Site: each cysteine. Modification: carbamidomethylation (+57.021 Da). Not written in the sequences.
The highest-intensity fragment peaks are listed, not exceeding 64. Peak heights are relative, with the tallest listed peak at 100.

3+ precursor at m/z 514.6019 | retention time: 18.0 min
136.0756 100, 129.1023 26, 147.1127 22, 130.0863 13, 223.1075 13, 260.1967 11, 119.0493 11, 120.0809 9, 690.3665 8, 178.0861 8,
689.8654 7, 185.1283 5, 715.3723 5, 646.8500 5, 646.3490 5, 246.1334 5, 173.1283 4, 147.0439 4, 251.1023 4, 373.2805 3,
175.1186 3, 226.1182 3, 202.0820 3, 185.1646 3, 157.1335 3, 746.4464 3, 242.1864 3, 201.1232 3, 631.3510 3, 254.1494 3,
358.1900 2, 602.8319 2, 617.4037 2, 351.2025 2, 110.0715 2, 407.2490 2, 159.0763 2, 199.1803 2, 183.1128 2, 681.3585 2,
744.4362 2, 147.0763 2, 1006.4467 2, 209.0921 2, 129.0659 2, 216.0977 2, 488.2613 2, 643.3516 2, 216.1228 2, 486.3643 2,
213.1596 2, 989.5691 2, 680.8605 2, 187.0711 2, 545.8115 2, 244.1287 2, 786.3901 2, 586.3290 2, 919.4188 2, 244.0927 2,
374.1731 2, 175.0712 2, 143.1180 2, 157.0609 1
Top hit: YSSNTDKEMLLLK, near certain
Modified residues: none
Molecular formula: C67H112N16O23S
Monoisotopic mass: 1540.7807 Da
Explained intensity: 69%
Backbone bonds with an ion: 11 of 12
Residues the ladder does not order: D6-K7
Interpreted peaks:
ion	m/z
y1-H2O	129.1023
y1-NH3	130.0863
imm Y	136.0756
int(SS-CO)	147.0763
y1	147.1127
int(SS-H2O)	157.0609
int(SS)	175.0712
int(SN)	202.0820
int(NT)	216.0977
a2	223.1075
y2-H2O	242.1864
int(DK)	244.1287
b2	251.1023
y2	260.1967
y3	373.2805
int(EML)	374.1731
y4	486.3643
y9++	545.8115
y10++	602.8319
y5	617.4037
y11++	646.3490
y11++ isotope	646.8500
y12-H2O++	680.8605
y12-NH3++	681.3585
y12++	689.8654
y12++ isotope	690.3665
y6	746.4464
y8	989.5691

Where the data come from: Peptides were produced with trypsin as the protease. Acquired on Q Exactive with HCD.